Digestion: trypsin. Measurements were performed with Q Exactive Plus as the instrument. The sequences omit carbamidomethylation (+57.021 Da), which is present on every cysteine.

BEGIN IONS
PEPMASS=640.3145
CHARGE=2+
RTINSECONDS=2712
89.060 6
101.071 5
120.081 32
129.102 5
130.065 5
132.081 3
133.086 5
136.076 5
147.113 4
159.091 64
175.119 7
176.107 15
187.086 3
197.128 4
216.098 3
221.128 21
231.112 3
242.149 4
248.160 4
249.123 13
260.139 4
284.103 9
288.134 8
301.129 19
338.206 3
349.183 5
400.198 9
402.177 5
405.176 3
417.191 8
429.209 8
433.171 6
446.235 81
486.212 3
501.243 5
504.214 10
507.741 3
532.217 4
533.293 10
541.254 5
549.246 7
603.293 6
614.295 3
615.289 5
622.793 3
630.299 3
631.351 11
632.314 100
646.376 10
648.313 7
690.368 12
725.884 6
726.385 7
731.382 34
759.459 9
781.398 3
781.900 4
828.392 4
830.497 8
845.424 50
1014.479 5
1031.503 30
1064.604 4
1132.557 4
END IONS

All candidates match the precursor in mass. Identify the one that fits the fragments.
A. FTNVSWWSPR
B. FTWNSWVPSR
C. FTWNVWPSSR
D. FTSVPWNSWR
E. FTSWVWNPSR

Answer: C (FTWNVWPSSR). The matched b and y ions number 4 for A, 7 for B, 11 for C, 4 for D and 4 for E.

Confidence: firm
What each peak is: 120.081 -> F immonium | 159.091 -> W immonium | 175.119 -> y1 | 221.128 -> a2 | 231.112 -> b2-H2O | 249.123 -> b2 | 260.139 -> int TW-CO | 288.134 -> int TW | 301.129 -> int WN | 349.183 -> y3 | 400.198 -> int WNV | 402.177 -> int TWN | 417.191 -> b3-H2O | 429.209 -> y4-NH3 | 446.235 -> y4 | 501.243 -> int TWNV | 507.741 -> y8-NH3++ | 532.217 -> b4-NH3 | 549.246 -> b4 | 615.289 -> y5-NH3 | 630.299 -> b5-H2O | 632.314 -> y5 | 648.313 -> b5 | 731.382 -> y6 | 828.392 -> y7-NH3 | 845.424 -> y7 | 1014.479 -> y8-NH3 | 1031.503 -> y8 | 1132.557 -> y9